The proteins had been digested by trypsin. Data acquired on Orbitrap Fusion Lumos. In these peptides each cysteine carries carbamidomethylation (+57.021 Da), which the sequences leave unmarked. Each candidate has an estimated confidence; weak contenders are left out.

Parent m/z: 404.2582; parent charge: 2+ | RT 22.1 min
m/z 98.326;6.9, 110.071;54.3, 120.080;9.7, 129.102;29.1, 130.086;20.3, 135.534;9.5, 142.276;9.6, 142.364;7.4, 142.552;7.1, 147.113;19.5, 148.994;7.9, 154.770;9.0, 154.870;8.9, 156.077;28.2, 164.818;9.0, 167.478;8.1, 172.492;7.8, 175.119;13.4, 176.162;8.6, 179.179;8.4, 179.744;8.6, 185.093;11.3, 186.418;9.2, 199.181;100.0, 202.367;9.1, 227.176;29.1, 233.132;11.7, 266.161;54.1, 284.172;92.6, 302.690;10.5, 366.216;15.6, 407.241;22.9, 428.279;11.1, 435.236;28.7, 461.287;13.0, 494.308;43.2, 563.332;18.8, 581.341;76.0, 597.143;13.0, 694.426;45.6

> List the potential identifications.
#1 ILSPLHK, 99%

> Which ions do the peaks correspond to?
110.071 is H immonium | 129.102 is y1-H2O | 130.086 is y1-NH3 | 147.113 is y1 | 185.093 is SP internal | 199.181 is a2 | 227.176 is b2 | 266.161 is y2-H2O | 284.172 is y2 | 435.236 is SPLH internal | 494.308 is y4 | 563.332 is y5-H2O | 581.341 is y5 | 694.426 is y6

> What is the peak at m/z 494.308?
The identity of the m/z 494.308 peak is y4: the last 4 residues (PLHK), charge 1+.

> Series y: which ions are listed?
y1, y2, y4, y5 and y6.